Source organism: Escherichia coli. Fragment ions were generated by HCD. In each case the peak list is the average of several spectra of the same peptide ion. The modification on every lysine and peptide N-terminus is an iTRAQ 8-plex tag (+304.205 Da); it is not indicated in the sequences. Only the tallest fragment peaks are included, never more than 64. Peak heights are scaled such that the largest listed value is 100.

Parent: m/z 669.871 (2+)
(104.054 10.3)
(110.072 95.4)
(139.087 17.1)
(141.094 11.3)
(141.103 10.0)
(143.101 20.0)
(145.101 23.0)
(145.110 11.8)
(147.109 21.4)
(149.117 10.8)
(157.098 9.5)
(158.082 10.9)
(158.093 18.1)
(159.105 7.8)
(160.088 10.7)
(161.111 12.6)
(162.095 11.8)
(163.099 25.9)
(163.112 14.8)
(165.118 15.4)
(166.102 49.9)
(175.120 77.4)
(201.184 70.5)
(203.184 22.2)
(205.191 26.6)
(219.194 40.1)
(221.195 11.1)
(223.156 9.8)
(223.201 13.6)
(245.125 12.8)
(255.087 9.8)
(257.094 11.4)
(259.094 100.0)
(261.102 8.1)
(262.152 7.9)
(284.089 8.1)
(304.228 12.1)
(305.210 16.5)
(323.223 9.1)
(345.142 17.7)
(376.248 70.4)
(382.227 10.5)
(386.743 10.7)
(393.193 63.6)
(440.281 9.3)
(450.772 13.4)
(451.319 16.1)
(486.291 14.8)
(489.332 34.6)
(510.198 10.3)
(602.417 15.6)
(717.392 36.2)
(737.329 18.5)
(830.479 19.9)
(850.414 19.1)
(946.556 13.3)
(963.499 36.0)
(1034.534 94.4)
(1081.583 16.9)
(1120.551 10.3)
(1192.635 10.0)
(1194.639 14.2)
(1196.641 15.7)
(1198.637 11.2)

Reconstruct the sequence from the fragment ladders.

The precursor at m/z 669.871, charge 2+, has a neutral mass of 1337.727 Da.

The y ladder begins at 19.018 (water plus a proton) and is read from the C-terminus:
y1 175.120: +156.102 = R
y2 262.152: +87.032 = S
y3 393.193: +131.041 = M
y(n) 737.329: +344.136 = an unassigned stretch
y(n) 850.414: +113.085 = L/I
y(n) 963.499: +113.085 = L/I
Interval from the last y ion to the full peptide (MH+): 375.24 = A with the terminal +304.21

b ladder (N-terminus first), start = proton (1.007):
b1 376.248: +375.241 = A with the terminal +304.21
b2 489.332: +113.084 = L/I
b3 602.417: +113.085 = L/I
b(n) 946.556: +344.139 = an unassigned stretch
Gap between the last b ion and the whole peptide (MH+, less water): 374.17 = an unassigned stretch

The steps fix ALL<344.139>MSR, where a mass stands for residues that they leave open. I and L are not distinguished.

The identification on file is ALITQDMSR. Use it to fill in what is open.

344.139: TQD, 344.133 by calculation
Total: 1337.728 Da calculated, 1337.727 Da from the precursor.

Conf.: 99%
Fragment ions: 104.054 imm. M | 158.093 y1-NH3 | 175.120 y1 | 245.125 y2-NH3 | 262.152 y2 | 305.210 intact tag | 345.142 internal-TQD | 376.248 b1 | 393.193 y3 | 489.332 b2 | 602.417 b3 | 737.329 y6 | 850.414 y7 | 946.556 b6 | 963.499 y8